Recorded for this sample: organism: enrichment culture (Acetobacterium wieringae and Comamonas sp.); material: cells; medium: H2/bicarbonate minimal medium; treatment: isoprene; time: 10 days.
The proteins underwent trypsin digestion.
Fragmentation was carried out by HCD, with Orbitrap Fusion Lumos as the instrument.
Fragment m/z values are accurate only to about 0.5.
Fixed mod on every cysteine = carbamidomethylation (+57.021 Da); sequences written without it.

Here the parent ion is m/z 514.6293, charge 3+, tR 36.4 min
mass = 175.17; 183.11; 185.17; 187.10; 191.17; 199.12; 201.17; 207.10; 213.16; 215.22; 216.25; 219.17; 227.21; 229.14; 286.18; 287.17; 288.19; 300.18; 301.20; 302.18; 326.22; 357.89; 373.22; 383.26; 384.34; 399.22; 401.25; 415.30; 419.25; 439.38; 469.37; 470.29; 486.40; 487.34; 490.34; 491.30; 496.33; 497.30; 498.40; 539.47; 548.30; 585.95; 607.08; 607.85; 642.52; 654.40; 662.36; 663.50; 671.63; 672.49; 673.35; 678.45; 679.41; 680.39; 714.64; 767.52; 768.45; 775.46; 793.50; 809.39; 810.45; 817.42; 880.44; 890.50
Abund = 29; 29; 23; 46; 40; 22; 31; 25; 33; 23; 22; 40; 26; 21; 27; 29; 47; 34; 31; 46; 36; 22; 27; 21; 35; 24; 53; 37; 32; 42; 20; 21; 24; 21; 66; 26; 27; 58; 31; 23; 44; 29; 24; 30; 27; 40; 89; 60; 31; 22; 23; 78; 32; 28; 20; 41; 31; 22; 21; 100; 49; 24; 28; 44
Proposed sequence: ISKPIIDLNEMIR
Chance of being right: 0.99
Modifications: none; Formula: C68H120N18O20S; Error: +0.9 ppm; Bond coverage: 9 of 12; Order not shown by the fragments: I1-S2, K3-I5
What each peak is: y1 (175.17), b2-H2O (183.11), b2 (201.17), y2 (288.19), b7^2 (384.34), y3-H2O (401.25), y3 (419.25), b5 (539.47), y4 (548.30), y5 (662.36), y11^2 (671.63), b7 (767.52), y6 (775.46), b8 (880.44), y7 (890.50)